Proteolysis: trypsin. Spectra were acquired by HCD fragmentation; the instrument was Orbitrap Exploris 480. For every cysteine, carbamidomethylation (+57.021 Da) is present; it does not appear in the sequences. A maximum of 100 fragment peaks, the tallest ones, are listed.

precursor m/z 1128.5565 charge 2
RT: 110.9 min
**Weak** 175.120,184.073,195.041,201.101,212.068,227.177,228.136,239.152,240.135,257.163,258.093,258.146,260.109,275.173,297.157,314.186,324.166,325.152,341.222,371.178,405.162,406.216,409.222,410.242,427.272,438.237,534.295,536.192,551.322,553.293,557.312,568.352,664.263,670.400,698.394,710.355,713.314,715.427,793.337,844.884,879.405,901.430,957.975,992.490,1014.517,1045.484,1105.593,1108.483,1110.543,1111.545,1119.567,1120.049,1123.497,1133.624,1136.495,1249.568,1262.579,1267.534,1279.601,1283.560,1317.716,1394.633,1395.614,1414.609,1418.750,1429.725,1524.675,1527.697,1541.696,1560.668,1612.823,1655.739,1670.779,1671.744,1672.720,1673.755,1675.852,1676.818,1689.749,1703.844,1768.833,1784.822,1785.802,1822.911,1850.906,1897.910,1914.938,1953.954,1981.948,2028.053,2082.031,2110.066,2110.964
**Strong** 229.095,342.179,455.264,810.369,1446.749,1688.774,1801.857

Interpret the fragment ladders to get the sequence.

The 2+ precursor at m/z 1128.5565 corresponds to a neutral mass of 2255.098 Da.

Starting from water plus a proton (19.018), the y series reads from the C-terminus:
y2 275.173: +256.155 = a gap consistent with K + Q
y3 406.216: +131.043 = M
y4 553.293: +147.077 = F
y5 713.314: +160.021 = C(+57.02)
y6 810.369: +97.055 = P
y? 1123.497: +313.128 = an unassigned stretch
y? 1279.601: +156.104 = R
y? 1394.633: +115.032 = D
y? 1541.696: +147.063 = F
y? 1688.774: +147.078 = F
y? 1801.857: +113.083 = L/I
y? 1914.938: +113.081 = L/I
From: last y ion; to: whole peptide (MH+); difference: 341.17 = an unassigned stretch

Series: b; read from: N-terminus; start: a proton (1.007):
b2 229.095: +228.088 = a gap consistent with M + P, or N + N
b3 342.179: +113.084 = L/I
b4 455.264: +113.085 = L/I
b5 568.352: +113.088 = L/I
b6 715.427: +147.075 = F
b? 1133.624: +418.197 = an unassigned stretch
b? 1317.716: +184.092 = a gap consistent with P + S
b? 1446.749: +129.033 = E
b? 1703.844: +257.095 = a gap consistent with C(+57.02) + P, or E + Q
b? 1850.906: +147.062 = F
b? 1981.948: +131.042 = M
From the last b ion to the whole peptide (MH+, less water): 256.15 = a gap consistent with K + Q

Combined: <228.088>LLLFFDR<184.092>EPCFM<256.155>. These steps give only the mass of each gap. Each L may be isoleucine.

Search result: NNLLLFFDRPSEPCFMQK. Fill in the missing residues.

Gap 228.088 -> NN (228.086)
Gap 184.092 -> PS (184.085)
Gap 256.155 -> QK (256.154)
Calculated mass 2255.087 Da; observed 2255.098 Da.

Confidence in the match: very strong
Fragment assignments: a2+ at 201.101, b2-NH3+ at 212.068, internal LL at 227.177, internal NL at 228.136, b2+ at 229.095, y2-H2O+ at 257.163, internal PC at 258.093, y2-NH3+ at 258.146, internal MQ at 260.109, y2+ at 275.173, a3+ at 314.186, b3-H2O+ at 324.166, b3-NH3+ at 325.152, internal NLL at 341.222, b3+ at 342.179, internal PCF at 405.162, y3+ at 406.216, a4+ at 427.272, b4-NH3+ at 438.237, b4+ at 455.264, b5-NH3+ at 551.322, y4+ at 553.293, b5+ at 568.352, internal PCFMQ at 664.263, b6-NH3+ at 698.394, y5+ at 713.314, b6+ at 715.427, y6-NH3+ at 793.337, y6+ at 810.369, y13++ at 844.884, y14++ at 901.430, y15++ at 957.975, y16++ at 1014.517, prec-H2O++ at 1119.567, prec-NH3++ at 1120.049, y9+ at 1123.497, b9+ at 1133.624, y10-NH3+ at 1262.579, y10+ at 1279.601, b11+ at 1317.716, y11+ at 1394.633, a12+ at 1418.750, b12-NH3+ at 1429.725, b12+ at 1446.749, y12-NH3+ at 1524.675, y12+ at 1541.696, y13-H2O+ at 1670.779, y13-NH3+ at 1671.744, y13+ at 1688.774, b14+ at 1703.844, y14-NH3+ at 1784.822, y14+ at 1801.857, a15+ at 1822.911, b15+ at 1850.906, y15-NH3+ at 1897.910, y15+ at 1914.938, a16+ at 1953.954, b16+ at 1981.948